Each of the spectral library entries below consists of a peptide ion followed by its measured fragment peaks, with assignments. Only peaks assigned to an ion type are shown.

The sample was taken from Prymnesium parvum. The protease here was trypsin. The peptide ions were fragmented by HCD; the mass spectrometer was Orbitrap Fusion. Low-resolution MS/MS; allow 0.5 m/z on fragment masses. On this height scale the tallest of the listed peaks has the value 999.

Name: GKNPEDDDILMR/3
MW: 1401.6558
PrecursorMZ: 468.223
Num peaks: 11
157.15 385 y1-H2O
169.15 201 b2-NH3
175.18 784 y1
289.17 141 y2-NH3
300.17 162 b3
306.13 370 y2
402.29 144 y3-NH3
419.30 999 y3
532.36 273 y4
647.31 120 y5
871.35 134 b8
Chance of being right: 99%

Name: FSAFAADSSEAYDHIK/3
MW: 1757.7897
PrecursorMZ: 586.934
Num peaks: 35
136.12 143 imm Y
147.14 197 y1
199.12 79 y3 2+
207.14 999 a2
217.12 894 b2-H2O
235.18 365 b2
260.20 140 y2
288.19 581 b3-H2O
306.18 370 b3
379.21 168 y3-H2O
397.27 354 y3
398.13 95 y3 isotope
425.23 77 a4
494.25 49 y4-H2O
512.31 278 y4
524.26 69 b5
582.72 50 y10 2+
618.28 67 y11 2+
653.78 89 y12 2+
675.33 259 y5
746.45 498 y6
747.47 126 y6 isotope
857.44 73 y7-H2O
875.49 264 y7
876.52 66 y7 isotope
962.45 243 y8
963.46 89 y8 isotope
1049.52 308 y9
1050.57 99 y9 isotope
1164.53 400 y10
1165.58 141 y10 isotope
1235.61 298 y11
1236.55 127 y11 isotope
1306.61 151 y12
1307.62 103 y12 isotope
Chance of being right: 99%

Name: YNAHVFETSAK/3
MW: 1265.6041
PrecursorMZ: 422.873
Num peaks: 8
120.13 239 imm F
129.15 215 y1-H2O
136.05 999 imm Y
147.14 314 y1
218.19 68 y2
305.23 112 y3
682.39 142 y6
781.42 67 y7
Chance of being right: 99%

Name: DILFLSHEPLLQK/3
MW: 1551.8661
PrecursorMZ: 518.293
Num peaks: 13
129.07 134 y1-H2O
147.13 100 y1
201.15 999 a2
229.14 215 b2
257.16 62 y2-H2O
258.10 128 y2-NH3
388.21 70 y3
432.70 40 y7 2+
598.42 189 y5
602.37 41 b5
662.97 142 y11 2+
727.35 129 y6
951.57 28 y8
Chance of being right: 99%

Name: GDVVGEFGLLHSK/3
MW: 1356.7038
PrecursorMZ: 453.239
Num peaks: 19
120.16 999 imm F
129.15 409 y1-H2O
145.09 170 a2
147.15 424 y1
173.12 595 b2
216.15 268 y2-H2O
234.16 350 y2
272.12 337 b3
279.15 70 b6 2+
371.17 425 y3 or b4
410.24 76 b5-H2O
484.24 299 y4
494.19 92 b10 2+ or y9 2+
597.42 141 y5
654.49 702 y6
655.30 117 y6 isotope
801.52 602 y7
969.54 113 b10-H2O or y9-H2O
987.56 519 y9 or b10
Chance of being right: 99%